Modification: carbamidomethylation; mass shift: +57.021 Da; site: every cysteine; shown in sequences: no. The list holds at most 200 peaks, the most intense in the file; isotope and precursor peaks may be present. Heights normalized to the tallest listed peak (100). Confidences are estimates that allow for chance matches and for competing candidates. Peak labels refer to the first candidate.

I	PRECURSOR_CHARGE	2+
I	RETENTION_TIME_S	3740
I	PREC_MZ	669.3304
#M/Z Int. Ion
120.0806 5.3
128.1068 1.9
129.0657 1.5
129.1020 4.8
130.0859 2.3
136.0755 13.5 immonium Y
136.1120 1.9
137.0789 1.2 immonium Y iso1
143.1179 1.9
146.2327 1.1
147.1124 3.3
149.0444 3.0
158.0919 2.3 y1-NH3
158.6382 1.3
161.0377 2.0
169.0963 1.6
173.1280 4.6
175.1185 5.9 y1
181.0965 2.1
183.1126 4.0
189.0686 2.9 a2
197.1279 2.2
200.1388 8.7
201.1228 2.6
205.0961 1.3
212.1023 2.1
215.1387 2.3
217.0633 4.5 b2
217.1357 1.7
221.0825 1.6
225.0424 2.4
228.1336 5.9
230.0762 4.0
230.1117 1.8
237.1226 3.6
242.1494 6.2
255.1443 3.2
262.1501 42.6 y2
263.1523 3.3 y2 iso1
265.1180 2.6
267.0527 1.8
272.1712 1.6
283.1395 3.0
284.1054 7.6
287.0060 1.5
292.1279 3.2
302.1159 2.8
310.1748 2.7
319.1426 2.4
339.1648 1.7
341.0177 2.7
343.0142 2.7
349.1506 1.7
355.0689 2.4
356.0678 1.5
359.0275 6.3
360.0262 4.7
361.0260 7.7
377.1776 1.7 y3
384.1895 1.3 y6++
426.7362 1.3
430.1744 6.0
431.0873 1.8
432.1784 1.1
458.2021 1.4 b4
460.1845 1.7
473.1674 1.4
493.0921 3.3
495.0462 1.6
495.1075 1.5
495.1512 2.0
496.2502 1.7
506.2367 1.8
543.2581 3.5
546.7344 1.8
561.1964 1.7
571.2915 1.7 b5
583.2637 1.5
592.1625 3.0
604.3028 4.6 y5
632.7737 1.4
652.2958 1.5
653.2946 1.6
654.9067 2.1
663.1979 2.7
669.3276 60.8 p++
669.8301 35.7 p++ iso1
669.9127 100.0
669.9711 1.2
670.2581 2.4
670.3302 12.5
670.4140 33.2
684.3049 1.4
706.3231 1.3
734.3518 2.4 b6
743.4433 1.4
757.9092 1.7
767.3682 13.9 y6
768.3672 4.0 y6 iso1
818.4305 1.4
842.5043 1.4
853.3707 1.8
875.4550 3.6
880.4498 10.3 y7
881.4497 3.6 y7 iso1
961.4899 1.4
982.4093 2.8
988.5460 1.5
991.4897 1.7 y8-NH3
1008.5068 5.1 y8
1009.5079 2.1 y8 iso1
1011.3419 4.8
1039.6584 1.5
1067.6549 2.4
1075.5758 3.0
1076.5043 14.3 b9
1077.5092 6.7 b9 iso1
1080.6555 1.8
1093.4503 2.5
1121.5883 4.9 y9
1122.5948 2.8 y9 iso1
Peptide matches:
1) M[+15.9949]S[-18.0106]LQLYQVDSR (90%)
Monoisotopic mass: 1336.6445 Da
Precursor error: +1.3 ppm
Bond coverage: 8 of 10
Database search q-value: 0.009
Source protein: 5'-AMP-activated protein kinase catalytic subunit alpha-1 (PRKAA1, Q13131)
Residues: 458-468
Neutral mass: 1336.646 Da
Order taken from the database: M1-S2, Q7-V8

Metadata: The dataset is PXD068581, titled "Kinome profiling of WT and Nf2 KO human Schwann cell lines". The material is from Homo sapiens. Sample conditions: strain: hTERT ipn02.3 2lambda Schwann cell line; material: cultured Schwann cells; genotype: NF2 knockout; clone: NF2 knockout clone 3; medium: DMEM with 10% fetal bovine serum; extract: multiplexed kinase inhibitor bead (MIB) enrichment. Protease: trypsin. Instrument and fragmentation method: Q Exactive HF, HCD.